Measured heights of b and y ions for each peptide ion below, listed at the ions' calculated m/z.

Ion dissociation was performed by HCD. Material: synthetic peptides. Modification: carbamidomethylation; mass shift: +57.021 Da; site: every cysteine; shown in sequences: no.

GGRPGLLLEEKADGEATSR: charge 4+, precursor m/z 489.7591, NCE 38
175.119   19 = y1
182.103   2 = y3++
262.151   15 = y2
269.658   5 = b6++
271.151   20 = b3
326.200   9 = b7++
355.172   1 = y10+++
363.199   29 = y3
382.742   2 = b8++
425.226   18 = b5
434.236   45 = y4
467.733   22 = y9++
532.254   8 = y10++
538.310   100 = b6
563.278   7 = y5
596.776   7 = y11++
611.351   2 = b12++
620.300   57 = y6
651.394   65 = b7
653.318   13 = y12++
668.865   1 = b13++
697.375   2 = b14++
735.327   45 = y7
764.478   6 = b8
806.364   73 = y8
893.520   4 = b9
934.459   13 = y9
1022.563   4 = b10
1063.501   7 = y10
1192.544   2 = y11

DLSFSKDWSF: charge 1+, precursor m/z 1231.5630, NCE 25
229.118   5 = b2
316.150   11 = b3
463.219   8 = b4
550.251   22 = b5
678.346   15 = b6
682.320   31 = y5
769.352   37 = y6
793.373   100 = b7
916.420   16 = y7
979.452   86 = b8
1003.452   20 = y8
1066.484   45 = b9
1116.536   15 = y9

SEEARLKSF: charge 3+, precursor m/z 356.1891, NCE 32
166.086   100 = y1
217.082   18 = b2
253.118   48 = y2
325.703   4 = y5++
361.221   22 = y6++
381.213   9 = y3
407.725   10 = b7++
425.743   21 = y7++
490.264   10 = y8++
650.398   6 = y5
721.436   18 = y6
814.442   13 = b7
850.478   7 = y7

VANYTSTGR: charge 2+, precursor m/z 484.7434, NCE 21
171.113   58 = b2
232.140   4 = y2
285.156   36 = b3
333.188   6 = y3
342.669   2 = y6++
399.691   35 = y7++
420.220   56 = y4
435.209   10 = y8++
448.219   15 = b4
521.268   92 = y5
549.267   6 = b5
684.331   45 = y6
798.374   100 = y7
869.411   30 = y8

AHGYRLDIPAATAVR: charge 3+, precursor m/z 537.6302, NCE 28
175.119   4 = y1
209.103   39 = b2
266.125   2 = b3
343.203   59 = y7++
345.224   3 = y3
399.745   1 = y8++
407.204   45 = b7++
463.746   29 = b8++
512.272   10 = b9++
517.309   16 = y5
547.791   9 = b10++
583.309   3 = b11++
588.346   17 = y6
633.833   2 = b12++
673.383   5 = y12++
685.399   41 = y7
701.894   100 = y13++
770.423   2 = y14++
798.483   7 = y8
813.400   11 = b7
926.484   19 = b8

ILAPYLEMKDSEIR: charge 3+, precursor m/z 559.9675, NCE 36
175.119   27 = y1
227.175   87 = b2
288.203   62 = y2
298.213   5 = b3
374.203   27 = y6++
417.246   8 = y3
439.724   10 = y7++
504.278   59 = y4
560.787   30 = y9++
619.305   50 = y5
642.319   37 = y10++
690.845   72 = y11++
726.364   19 = y12++
747.400   49 = y6
878.440   88 = y7
1007.483   100 = y8
1120.567   63 = y9
1283.630   35 = y10
1380.683   5 = y11

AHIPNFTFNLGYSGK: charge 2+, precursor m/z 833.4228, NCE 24
209.103   51 = b2
291.166   2 = y3
322.187   91 = b3
511.251   2 = y5
624.335   1 = y6
672.833   5 = y12++
680.352   1 = b6
729.375   12 = y13++
738.378   2 = y7
797.904   2 = y14++
885.446   2 = y8
986.494   3 = y9
1133.563   1 = y10
1155.595   1 = b10
1247.605   1 = y11
1344.658   100 = y12
1375.679   2 = b12
1457.742   11 = y13

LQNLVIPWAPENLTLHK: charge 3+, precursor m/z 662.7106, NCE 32
147.113   3 = y1
242.150   44 = b2
284.172   12 = y2
356.193   33 = b3
397.256   3 = y3
469.277   16 = b4
476.267   57 = y8++
498.303   10 = y4
511.785   10 = y9++
568.345   22 = b5
604.825   2 = y10++
611.388   4 = y5
653.351   53 = y11++
681.429   19 = b6
709.893   11 = y12++
725.430   15 = y6
778.482   6 = b7
854.473   10 = y7
951.526   100 = y8
964.561   2 = b8
1022.563   33 = y9
1035.599   2 = b9
1208.642   8 = y10
1305.695   37 = y11
1418.779   1 = y12